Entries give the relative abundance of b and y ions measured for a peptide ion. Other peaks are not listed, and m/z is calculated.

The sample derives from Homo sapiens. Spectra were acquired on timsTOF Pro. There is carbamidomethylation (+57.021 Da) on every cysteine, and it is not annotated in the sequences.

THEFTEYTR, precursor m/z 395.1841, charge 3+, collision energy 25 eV
{239.114, 100} [b(2)];
{276.167, 39} [y(2)];
{368.156, 72} [b(3)];
{439.230, 75} [y(3)];
{515.225, 20} [b(4)];
{568.273, 58} [y(4)];
{616.273, 20} [b(5)];
{669.320, 19} [y(5)];
{745.315, 32} [b(6)]

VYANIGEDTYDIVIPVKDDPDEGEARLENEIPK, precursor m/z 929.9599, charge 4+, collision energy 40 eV
{263.139, 58} [b(2)];
{334.176, 75} [b(3)];
{448.219, 56} [b(4)];
{561.303, 64} [b(5)];
{692.857, 100} [y(12)^2+];
{747.367, 68} [b(7)];
{798.897, 97} [y(14)^2+];
{856.410, 65} [y(15)^2+];
{977.971, 60} [y(17)^2+];
{1003.509, 39} [b(18)^2+];
{1027.505, 62} [y(18)^2+];
{1076.032, 67} [y(19)^2+];
{1255.664, 22} [y(11)]

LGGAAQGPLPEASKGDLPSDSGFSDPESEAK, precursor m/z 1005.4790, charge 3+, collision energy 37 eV
{299.171, 76} [b(4)];
{370.208, 40} [b(5)];
{434.225, 65} [y(4)];
{555.289, 10} [b(7)];
{660.320, 68} [y(6)];
{667.857, 80} [b(15)^2+];
{726.810, 88} [y(14)^2+];
{765.425, 71} [b(9)];
{775.347, 12} [y(7)];
{781.912, 74} [b(17)^2+];
{862.478, 62} [b(10)];
{1009.447, 100} [y(9)];
{1178.059, 51} [b(25)^2+];
{1259.085, 65} [y(25)^2+];
{1323.114, 73} [y(26)^2+];
{1358.633, 76} [y(27)^2+]

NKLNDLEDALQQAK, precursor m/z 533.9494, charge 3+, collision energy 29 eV
{218.150, 15} [y(2)];
{243.145, 14} [b(2)];
{293.153, 12} [b(5)^2+];
{294.179, 27} [y(5)^2+];
{329.698, 12} [y(6)^2+];
{346.208, 18} [y(3)];
{349.695, 16} [b(6)^2+];
{356.229, 14} [b(3)];
{414.217, 14} [b(7)^2+];
{470.272, 17} [b(4)];
{471.730, 11} [b(8)^2+];
{474.267, 45} [y(4)];
{508.275, 5} [y(9)^2+];
{585.299, 100} [b(5)];
{587.351, 62} [y(5)];
{658.388, 32} [y(6)];
{679.352, 6} [y(12)^2+];
{698.383, 25} [b(6)];
{773.415, 58} [y(7)];
{827.426, 7} [b(7)];
{902.458, 24} [y(8)];
{942.453, 13} [b(8)];
{1013.490, 7} [b(9)]

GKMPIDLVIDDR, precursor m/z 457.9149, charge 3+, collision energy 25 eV
{290.146, 38} [y(2)];
{405.173, 68} [y(3)];
{414.217, 65} [b(4)];
{484.286, 53} [b(9)^2+];
{518.257, 57} [y(4)];
{617.325, 100} [y(5)];
{642.328, 67} [b(6)];
{730.409, 51} [y(6)];
{755.412, 39} [b(7)]

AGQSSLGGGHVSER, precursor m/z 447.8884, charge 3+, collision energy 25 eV
{391.194, 57} [y(3)];
{399.696, 100} [y(8)^2+];
{456.238, 58} [y(9)^2+];
{490.262, 45} [y(4)];
{499.754, 99} [y(10)^2+];
{519.752, 76} [b(12)^2+];
{543.270, 55} [y(11)^2+];
{627.321, 45} [y(5)];
{684.342, 18} [y(6)];
{741.364, 48} [y(7)];
{798.385, 58} [y(8)];
{911.469, 21} [y(9)];
{998.501, 57} [y(10)]

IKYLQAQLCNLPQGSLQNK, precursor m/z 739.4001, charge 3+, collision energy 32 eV
{405.250, 12} [b(3)];
{423.248, 21} [b(7)^2+];
{436.235, 60} [y(8)^2+];
{479.790, 25} [b(8)^2+];
{492.777, 25} [y(9)^2+];
{502.298, 14} [y(4)];
{518.334, 27} [b(4)];
{549.799, 22} [y(10)^2+];
{559.805, 6} [b(9)^2+];
{589.330, 11} [y(5)];
{616.826, 32} [b(10)^2+];
{646.352, 20} [y(6)];
{646.392, 9} [b(5)];
{673.368, 8} [b(11)^2+];
{686.356, 28} [y(12)^2+];
{717.429, 15} [b(6)];
{774.410, 21} [y(7)];
{785.904, 23} [y(14)^2+];
{785.924, 16} [b(13)^2+];
{845.488, 13} [b(7)];
{849.933, 17} [y(15)^2+];
{871.463, 100} [y(8)];
{914.493, 6} [b(16)^2+];
{958.572, 11} [b(8)];
{984.547, 13} [y(9)];
{1035.544, 11} [b(18)^2+];
{1098.590, 21} [y(10)];
{1118.603, 14} [b(9)];
{1232.646, 8} [b(10)];
{1258.621, 4} [y(11)];
{1345.730, 11} [b(11)]

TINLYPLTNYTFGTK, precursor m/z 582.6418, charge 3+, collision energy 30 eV
{305.182, 100} [y(3)];
{329.182, 56} [b(3)];
{442.266, 99} [b(4)];
{452.250, 38} [y(4)];
{553.298, 55} [y(5)];
{571.298, 65} [y(10)^2+];
{605.329, 63} [b(5)];
{652.830, 66} [y(11)^2+];
{702.382, 41} [b(6)];
{716.361, 33} [y(6)];
{830.404, 22} [y(7)];
{916.514, 51} [b(8)];
{931.452, 35} [y(8)];
{1044.536, 8} [y(9)]

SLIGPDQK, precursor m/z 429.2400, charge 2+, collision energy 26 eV
{371.229, 61} [b(4)];
{487.251, 43} [y(4)];
{544.273, 76} [y(5)];
{583.309, 52} [b(6)];
{657.357, 100} [y(6)];
{711.367, 29} [b(7)];
{770.441, 54} [y(7)]